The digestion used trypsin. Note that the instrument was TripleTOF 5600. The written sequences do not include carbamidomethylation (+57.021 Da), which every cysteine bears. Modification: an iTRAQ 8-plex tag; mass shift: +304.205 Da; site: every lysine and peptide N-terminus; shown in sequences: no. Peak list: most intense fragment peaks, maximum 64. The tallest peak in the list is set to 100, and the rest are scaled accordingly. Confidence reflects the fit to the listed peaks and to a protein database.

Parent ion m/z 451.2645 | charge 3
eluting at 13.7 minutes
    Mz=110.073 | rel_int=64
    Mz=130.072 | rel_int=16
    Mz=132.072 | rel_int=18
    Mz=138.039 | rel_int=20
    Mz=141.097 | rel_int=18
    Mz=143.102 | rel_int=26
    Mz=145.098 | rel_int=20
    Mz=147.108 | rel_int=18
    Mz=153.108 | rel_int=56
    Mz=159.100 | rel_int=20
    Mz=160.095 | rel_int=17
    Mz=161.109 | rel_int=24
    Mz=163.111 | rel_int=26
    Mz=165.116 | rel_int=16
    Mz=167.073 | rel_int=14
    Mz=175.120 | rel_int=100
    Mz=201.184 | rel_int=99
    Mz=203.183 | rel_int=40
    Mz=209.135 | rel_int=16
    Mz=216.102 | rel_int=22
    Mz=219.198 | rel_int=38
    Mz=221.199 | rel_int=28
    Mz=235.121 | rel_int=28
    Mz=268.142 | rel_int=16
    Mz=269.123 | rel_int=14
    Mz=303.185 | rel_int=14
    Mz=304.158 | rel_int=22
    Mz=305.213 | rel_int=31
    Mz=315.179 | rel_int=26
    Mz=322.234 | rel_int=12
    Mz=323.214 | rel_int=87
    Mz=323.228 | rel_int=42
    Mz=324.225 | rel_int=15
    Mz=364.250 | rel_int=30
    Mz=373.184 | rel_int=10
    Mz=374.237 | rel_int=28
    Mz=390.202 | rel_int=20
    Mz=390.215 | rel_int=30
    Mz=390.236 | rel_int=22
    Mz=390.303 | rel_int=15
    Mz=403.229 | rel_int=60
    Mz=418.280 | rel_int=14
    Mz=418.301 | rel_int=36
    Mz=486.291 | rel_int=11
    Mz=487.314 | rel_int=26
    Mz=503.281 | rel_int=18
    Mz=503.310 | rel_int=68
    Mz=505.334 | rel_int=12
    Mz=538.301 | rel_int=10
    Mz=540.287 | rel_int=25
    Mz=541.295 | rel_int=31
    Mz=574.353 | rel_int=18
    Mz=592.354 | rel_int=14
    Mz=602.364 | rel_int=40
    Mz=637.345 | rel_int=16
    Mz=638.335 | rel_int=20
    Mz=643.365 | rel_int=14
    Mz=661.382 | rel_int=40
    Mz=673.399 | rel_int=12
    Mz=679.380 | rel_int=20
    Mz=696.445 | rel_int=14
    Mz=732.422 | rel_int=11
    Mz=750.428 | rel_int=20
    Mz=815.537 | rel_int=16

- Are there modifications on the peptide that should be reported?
  Negative.

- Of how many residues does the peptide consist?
  Number of residues: 10.

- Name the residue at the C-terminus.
  Arginine, R.

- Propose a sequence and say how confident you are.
  ISSSAVLSQR
P(correct): 99%
Competing matches: none in contention

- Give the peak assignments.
  y1 = 175.120, b4-H2O = 661.382, y5 = 602.364, b1 = 418.301, cleaved tag = 305.213, y3 = 390.215, b2-H2O = 487.314, b4 = 679.380, b5 = 750.428, b3-H2O = 574.353, a1 = 390.303, b3 = 592.354, y6 = 673.399, b2 = 505.334, b5-H2O = 732.422, y3-NH3 = 373.184

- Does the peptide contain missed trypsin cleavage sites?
  No missed sites.